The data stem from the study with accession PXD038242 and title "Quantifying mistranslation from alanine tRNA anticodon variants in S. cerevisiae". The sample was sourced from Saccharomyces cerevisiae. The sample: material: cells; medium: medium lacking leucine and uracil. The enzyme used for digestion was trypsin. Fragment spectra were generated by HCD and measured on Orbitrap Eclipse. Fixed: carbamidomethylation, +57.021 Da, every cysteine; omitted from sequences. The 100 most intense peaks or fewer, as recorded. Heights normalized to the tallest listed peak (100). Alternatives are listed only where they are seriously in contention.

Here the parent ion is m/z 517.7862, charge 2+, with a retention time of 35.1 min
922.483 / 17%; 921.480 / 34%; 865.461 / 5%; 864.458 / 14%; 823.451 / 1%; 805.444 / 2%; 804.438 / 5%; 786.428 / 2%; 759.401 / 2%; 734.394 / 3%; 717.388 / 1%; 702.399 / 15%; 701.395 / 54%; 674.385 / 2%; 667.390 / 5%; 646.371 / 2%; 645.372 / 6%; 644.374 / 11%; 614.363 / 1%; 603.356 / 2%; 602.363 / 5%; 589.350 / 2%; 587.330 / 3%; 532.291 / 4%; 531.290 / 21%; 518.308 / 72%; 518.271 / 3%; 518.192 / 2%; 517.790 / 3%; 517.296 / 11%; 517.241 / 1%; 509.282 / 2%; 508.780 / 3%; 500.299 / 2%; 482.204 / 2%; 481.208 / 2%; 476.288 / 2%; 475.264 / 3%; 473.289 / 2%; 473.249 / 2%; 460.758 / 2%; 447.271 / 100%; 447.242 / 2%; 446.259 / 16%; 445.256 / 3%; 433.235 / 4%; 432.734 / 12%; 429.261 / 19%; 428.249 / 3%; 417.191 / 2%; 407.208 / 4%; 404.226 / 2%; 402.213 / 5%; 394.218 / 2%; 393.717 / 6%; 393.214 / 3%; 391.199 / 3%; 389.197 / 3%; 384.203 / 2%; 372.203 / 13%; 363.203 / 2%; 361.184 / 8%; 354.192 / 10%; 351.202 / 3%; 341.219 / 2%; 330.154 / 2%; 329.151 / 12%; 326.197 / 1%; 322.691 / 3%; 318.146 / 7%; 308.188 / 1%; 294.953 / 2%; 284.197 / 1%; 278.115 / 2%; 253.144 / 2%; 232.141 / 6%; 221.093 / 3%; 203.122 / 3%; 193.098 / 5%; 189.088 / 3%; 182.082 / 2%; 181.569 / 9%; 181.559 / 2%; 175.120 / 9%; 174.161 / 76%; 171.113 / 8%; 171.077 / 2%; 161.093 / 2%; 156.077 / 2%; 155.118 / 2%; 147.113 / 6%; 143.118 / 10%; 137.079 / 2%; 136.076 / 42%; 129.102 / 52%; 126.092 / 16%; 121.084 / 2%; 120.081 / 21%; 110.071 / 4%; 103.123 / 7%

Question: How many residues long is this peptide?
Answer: 9 residues.

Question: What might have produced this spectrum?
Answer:
* LGYGLK[Acetyl]EGR (prob. 99%)

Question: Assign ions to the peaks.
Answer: 175.120 [y_1]; 232.141 [y_2]; 361.184 [y_3]; 531.290 [y_4]; 644.374 [y_5]; 322.691 [y_5^2]; 701.395 [y_6]; 351.202 [y_6^2]; 864.458 [y_7]; 432.734 [y_7^2]; 921.480 [y_8]; 171.113 [b_2]; 391.199 [b_4]; 674.385 [b_6]; 393.214 [b_7-H2O^2]; 143.118 [a_2]; 363.203 [a_4]; 508.780 [precursor-H2O^2]; 517.790 [precursor^2]; 278.115 [int(GYG)]; 341.219 [int(GLK[Acetyl])]; 126.092 [immonium K(ac)-NH3]; 136.076 [immonium Y]; 137.079 [immonium Y iso1]; 433.235 [y_7^2 iso1]; 509.282 [precursor-H2O^2 iso1]; 532.291 [y_4 iso1]; 645.372 [y_5 iso1]; 646.371 [y_5 iso2]; 702.399 [y_6 iso1]; 865.461 [y_7 iso1]; 922.483 [y_8 iso1]

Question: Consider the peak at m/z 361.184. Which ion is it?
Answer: What appears at m/z 361.184 is y_3, namely the last 3 residues (EGR), charge 1+.

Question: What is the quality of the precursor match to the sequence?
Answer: The computed m/z is 517.7851; the error is therefore +2.1 ppm.